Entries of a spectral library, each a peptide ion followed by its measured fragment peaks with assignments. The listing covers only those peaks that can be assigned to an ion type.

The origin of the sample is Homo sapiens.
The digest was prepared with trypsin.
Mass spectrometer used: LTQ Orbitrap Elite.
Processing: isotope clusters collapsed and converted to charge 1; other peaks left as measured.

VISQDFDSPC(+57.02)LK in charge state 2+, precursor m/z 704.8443
120.081 12 immonium F
129.103 7 y1-H2O
147.112 6 y1
185.165 100 a2
213.160 38 b2
331.124 17 internal SQD
517.283 40 y4
546.239 6 y9-H2O 2+
604.307 24 y5
719.339 16 y6
866.404 19 y7
981.432 62 y8
1179.510 14 y10-NH3
1196.524 63 y10
ID confidence: secure, 99%

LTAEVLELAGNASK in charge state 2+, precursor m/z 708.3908
147.114 6 y1
173.093 10 internal TA
187.144 24 a2
197.128 23 b2-H2O
201.088 18 internal AE
215.140 21 b2
234.144 7 y2
268.166 31 b3-H2O
286.178 5 b3
300.157 11 internal AEV
302.135 14 internal TAE
305.181 5 y3
387.226 6 a4
397.210 6 b4-H2O
401.202 19 internal TAEV
415.220 30 b4
419.226 7 y4
476.248 36 y5
486.294 12 a5
496.277 10 b5-H2O
514.286 13 b5
547.285 39 y6
660.366 37 y7
738.395 5 b7-H2O
756.417 9 b7
789.412 67 y8
902.493 100 y9
1001.558 44 y10
1130.605 26 y11
1201.642 29 y12
1302.698 8 y13
ID confidence: secure, 99%

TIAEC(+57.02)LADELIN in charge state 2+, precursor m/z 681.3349
116.034 3 y1-NH3
133.061 100 y1
187.072 2 internal AD
187.144 29 a2
199.181 4 internal LI-CO
215.139 15 b2
227.175 5 internal LI
229.118 6 y2-NH3
243.134 2 internal EL
245.077 12 internal DE
246.145 32 y2
274.122 2 internal C(+57.02)L
286.176 5 b3
316.114 6 internal ADE
345.160 2 internal C(+57.02)LA
358.161 9 internal DEL
361.118 5 internal AEC(+57.02)
415.219 5 b4
429.197 9 internal LADE
460.186 5 internal C(+57.02)LAD
471.244 4 y4-NH3
474.202 6 internal IAEC(+57.02)
557.236 6 b5-H2O
575.251 6 b5
670.322 11 b6-H2O
688.333 11 b6
741.359 15 b7-H2O
759.370 12 b7
856.383 8 b8-H2O
874.398 29 b8
975.445 4 a9
985.429 35 b9-H2O
1003.439 63 b9
1098.514 15 b10-H2O
1116.523 16 b10
ID confidence: secure, 99%